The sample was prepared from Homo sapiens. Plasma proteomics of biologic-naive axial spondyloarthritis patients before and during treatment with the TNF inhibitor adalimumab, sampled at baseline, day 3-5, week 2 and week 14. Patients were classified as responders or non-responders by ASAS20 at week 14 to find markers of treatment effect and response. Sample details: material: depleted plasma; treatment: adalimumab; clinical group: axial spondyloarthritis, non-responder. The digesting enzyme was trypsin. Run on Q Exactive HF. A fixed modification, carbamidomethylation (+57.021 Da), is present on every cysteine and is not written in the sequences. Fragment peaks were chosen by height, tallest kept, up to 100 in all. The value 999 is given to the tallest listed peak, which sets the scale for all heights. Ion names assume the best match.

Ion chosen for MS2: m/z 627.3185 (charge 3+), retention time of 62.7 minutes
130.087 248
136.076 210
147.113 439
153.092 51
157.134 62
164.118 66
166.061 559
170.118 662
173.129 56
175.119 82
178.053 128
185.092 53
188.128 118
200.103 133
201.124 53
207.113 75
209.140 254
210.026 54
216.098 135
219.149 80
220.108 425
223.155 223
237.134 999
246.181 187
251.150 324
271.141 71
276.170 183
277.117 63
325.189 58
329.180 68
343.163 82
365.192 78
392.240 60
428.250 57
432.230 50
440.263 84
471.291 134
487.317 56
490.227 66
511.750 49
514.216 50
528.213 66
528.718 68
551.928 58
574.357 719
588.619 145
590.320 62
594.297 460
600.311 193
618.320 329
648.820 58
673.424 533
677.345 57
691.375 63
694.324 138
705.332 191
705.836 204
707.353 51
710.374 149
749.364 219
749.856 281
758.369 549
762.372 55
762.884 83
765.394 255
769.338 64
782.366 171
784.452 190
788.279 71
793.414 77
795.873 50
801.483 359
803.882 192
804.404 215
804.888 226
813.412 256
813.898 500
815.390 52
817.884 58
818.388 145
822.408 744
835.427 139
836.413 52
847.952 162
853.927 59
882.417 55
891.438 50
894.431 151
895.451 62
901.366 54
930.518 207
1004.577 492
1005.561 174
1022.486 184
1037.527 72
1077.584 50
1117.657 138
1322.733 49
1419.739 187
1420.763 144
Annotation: -
Peptide: no reliable match
Observed mass: 1878.934 Da